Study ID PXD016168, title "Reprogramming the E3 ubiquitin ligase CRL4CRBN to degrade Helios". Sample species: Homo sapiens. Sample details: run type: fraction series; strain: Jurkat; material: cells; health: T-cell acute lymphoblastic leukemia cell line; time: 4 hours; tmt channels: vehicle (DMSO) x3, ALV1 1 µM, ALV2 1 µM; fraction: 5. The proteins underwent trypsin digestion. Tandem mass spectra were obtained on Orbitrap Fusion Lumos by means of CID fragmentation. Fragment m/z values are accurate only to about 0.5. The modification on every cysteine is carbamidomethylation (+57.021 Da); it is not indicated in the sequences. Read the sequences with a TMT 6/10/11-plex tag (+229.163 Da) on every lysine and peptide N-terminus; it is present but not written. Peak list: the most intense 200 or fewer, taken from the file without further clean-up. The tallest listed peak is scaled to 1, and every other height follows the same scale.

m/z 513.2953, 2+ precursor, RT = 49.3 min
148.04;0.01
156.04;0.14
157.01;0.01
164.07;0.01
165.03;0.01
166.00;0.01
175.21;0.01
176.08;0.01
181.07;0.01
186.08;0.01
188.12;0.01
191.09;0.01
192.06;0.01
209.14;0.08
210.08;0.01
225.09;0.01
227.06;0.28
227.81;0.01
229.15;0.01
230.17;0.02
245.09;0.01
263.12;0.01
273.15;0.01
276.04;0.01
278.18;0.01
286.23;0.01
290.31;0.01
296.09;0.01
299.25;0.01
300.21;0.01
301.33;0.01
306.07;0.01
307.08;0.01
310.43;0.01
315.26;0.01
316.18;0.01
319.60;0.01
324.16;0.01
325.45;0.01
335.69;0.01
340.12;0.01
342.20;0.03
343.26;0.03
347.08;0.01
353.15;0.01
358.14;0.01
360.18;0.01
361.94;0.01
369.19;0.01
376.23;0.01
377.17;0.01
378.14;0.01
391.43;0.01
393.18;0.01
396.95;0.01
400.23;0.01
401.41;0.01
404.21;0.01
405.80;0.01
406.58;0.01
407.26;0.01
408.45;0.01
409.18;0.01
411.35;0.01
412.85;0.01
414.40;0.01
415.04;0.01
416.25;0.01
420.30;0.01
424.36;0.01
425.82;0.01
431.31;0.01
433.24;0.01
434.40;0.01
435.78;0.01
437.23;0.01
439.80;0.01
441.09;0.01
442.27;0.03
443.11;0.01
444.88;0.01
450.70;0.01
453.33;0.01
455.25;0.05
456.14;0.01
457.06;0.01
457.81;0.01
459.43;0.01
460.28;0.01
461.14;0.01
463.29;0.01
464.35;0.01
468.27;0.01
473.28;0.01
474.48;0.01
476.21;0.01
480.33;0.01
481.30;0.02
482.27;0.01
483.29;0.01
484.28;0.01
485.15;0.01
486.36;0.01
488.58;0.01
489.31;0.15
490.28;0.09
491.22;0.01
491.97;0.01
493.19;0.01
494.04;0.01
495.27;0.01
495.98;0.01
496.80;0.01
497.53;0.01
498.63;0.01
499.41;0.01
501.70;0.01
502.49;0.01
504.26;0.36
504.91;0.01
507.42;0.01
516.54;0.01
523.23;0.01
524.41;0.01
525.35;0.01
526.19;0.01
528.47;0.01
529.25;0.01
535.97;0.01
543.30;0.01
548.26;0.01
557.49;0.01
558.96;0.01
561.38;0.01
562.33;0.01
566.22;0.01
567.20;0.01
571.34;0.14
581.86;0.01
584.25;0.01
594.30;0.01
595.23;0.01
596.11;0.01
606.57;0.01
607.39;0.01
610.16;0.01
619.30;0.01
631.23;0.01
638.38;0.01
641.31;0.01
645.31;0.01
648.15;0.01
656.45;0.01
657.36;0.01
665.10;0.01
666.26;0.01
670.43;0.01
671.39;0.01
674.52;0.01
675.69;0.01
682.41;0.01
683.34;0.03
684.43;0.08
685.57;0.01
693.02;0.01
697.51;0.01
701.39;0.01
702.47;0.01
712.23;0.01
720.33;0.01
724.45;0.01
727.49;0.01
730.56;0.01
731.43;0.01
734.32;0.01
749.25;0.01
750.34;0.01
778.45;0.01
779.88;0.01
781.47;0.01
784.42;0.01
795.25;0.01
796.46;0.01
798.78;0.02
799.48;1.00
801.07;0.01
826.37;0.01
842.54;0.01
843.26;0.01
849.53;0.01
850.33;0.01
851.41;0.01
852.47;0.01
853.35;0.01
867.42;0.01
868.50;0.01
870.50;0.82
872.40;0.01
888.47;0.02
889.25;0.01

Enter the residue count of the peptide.
7 residues long.

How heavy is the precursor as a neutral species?
Applying (m/z − 1.00728) × 2 yields 1024.576 Da.

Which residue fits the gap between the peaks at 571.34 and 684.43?
That is a gap of 113.09, so it matches leucine or isoleucine (L/I) (residue mass 113.08).

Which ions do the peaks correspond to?
156.04 y1 +H; 227.06 y2 +A; 455.25 y4 +ID; 683.34 y6 +VE; 343.26 b1 +I; 442.27 b2 +V; 571.34 b3 +E; 684.43 b4 +I; 799.48 b5 +D; 870.50 b6 +A; 209.14 y2-H2O; 504.26 precursor-H2O^2; 443.11 b2 13C; 456.14 y4 13C; 685.57 b4 13C

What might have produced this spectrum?
#1 IVEIDAH, probability 99%

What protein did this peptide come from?
Proteasome subunit alpha type-5 (PSMA5, P28066), residues 67 to 73.